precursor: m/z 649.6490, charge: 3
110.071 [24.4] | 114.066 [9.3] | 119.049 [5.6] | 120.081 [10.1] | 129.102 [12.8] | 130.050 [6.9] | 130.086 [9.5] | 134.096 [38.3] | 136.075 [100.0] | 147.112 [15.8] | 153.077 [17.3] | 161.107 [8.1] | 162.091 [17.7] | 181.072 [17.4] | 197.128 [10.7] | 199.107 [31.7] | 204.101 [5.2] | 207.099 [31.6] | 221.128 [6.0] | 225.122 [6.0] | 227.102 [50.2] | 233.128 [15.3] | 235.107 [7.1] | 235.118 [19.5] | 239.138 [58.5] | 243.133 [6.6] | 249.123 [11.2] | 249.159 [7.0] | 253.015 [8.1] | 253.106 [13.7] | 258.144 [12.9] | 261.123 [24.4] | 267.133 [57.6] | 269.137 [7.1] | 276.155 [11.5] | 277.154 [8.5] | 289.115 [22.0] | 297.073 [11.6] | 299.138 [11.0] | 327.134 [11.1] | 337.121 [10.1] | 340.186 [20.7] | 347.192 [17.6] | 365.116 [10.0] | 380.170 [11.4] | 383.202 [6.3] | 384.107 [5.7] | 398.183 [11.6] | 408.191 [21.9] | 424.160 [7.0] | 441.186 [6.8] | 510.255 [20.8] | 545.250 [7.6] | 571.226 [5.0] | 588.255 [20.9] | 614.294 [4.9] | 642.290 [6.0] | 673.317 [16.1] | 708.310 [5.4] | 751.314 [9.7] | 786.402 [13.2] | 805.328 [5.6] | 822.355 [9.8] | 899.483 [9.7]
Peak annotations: y1 = 147.11 | y2 = 276.16 | y3 = 347.19 | y4 = 510.26 | y5 = 673.32 | y6 = 786.40 | y7 = 899.48 | b1 = 181.07 | b3 = 441.19 | b4 = 588.26 | b5 = 751.31 | b6 = 822.36 | y1-18 = 129.10 | y1-17 = 130.09 | y2-18 = 258.14 | a1 = 153.08 | PEL internal = 340.19 | PYF internal = 408.19 | PYFYA internal = 642.29 | imm(H) = 110.07 | imm(F) = 120.08 | imm(Y) = 136.08
Proposed peptides:
#1 [Carbamyl]-HPYFYAPELLYYAEK (moderate, 80%)
Measured neutral mass: 1945.925 Da

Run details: organism=Rattus norvegicus. Sample details: method: nanoLC-MS/MS, data-dependent acquisition, label-free. Digested with trypsin.